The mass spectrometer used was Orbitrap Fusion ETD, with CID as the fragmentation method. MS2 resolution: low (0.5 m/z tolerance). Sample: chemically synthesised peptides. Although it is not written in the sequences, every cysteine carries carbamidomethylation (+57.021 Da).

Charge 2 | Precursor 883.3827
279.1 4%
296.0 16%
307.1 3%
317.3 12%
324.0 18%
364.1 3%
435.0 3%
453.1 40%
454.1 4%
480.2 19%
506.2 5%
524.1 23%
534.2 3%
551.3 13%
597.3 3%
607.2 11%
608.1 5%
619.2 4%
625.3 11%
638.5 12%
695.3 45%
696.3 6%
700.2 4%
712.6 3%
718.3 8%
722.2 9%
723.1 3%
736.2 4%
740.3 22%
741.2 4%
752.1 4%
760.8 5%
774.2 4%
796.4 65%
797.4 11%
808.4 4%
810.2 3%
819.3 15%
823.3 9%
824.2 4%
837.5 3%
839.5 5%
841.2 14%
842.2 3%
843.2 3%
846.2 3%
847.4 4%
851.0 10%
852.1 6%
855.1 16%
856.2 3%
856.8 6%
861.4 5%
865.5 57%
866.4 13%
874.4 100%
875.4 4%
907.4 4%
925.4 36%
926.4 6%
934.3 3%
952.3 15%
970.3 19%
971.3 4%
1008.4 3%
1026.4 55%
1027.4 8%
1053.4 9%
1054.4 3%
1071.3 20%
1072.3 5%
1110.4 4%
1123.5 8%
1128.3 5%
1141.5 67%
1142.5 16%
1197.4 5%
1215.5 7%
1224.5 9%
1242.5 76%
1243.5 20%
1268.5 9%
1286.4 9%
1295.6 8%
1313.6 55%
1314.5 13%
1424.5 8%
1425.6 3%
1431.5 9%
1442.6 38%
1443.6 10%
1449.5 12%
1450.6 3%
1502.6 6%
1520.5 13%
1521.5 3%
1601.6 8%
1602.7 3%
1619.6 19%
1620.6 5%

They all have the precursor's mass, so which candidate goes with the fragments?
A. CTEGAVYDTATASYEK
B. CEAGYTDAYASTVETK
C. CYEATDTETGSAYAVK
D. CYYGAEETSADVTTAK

Which one? C, CYEATDTETGSAYAVK.

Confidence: 99%
Matched peaks: a_2+ = 296.0, y_3+ = 317.3, b_2+ = 324.0, b_3-H2O+ = 435.0, b_3+ = 453.1, b_3+ M+1 = 454.1, y_4+ = 480.2, b_4-H2O+ = 506.2, b_4+ = 524.1, y_5-NH3+ = 534.2, y_5+ = 551.3, a_5+ = 597.3, b_5-H2O+ = 607.2, b_5+ = 625.3, y_6+ = 638.5, y_7+ = 695.3, y_7+ M+1 = 696.3, b_6-H2O+ = 722.2, b_6+ = 740.3, b_6+ M+1 = 741.2, y_8+ = 796.4, y_8+ M+1 = 797.4, b_7-H2O+ = 823.3, b_7+ = 841.2, b_7+ M+1 = 842.2, prec-H2O++ = 874.4, y_9-H2O+ = 907.4, y_9+ = 925.4, y_9+ M+1 = 926.4, b_8-H2O+ = 952.3, b_8+ = 970.3, b_8+ M+1 = 971.3, y_10-H2O+ = 1008.4, y_10+ = 1026.4, y_10+ M+1 = 1027.4, b_9-H2O+ = 1053.4, b_9-H2O+ M+1 = 1054.4, b_9+ = 1071.3, b_9+ M+1 = 1072.3, b_10-H2O+ = 1110.4, y_11-H2O+ = 1123.5, b_10+ = 1128.3, y_11+ = 1141.5, y_11+ M+1 = 1142.5, b_11-H2O+ = 1197.4, b_11+ = 1215.5, y_12-H2O+ = 1224.5, y_12+ = 1242.5, y_12+ M+1 = 1243.5, b_12-H2O+ = 1268.5, b_12+ = 1286.4, y_13-H2O+ = 1295.6, y_13+ = 1313.6, y_13+ M+1 = 1314.5, y_14-H2O+ = 1424.5, b_13-H2O+ = 1431.5, y_14+ = 1442.6, y_14+ M+1 = 1443.6, b_13+ = 1449.5, b_13+ M+1 = 1450.6, b_14-H2O+ = 1502.6, b_14+ = 1520.5, b_14+ M+1 = 1521.5, b_15-H2O+ = 1601.6, b_15-H2O+ M+1 = 1602.7, b_15+ = 1619.6, b_15+ M+1 = 1620.6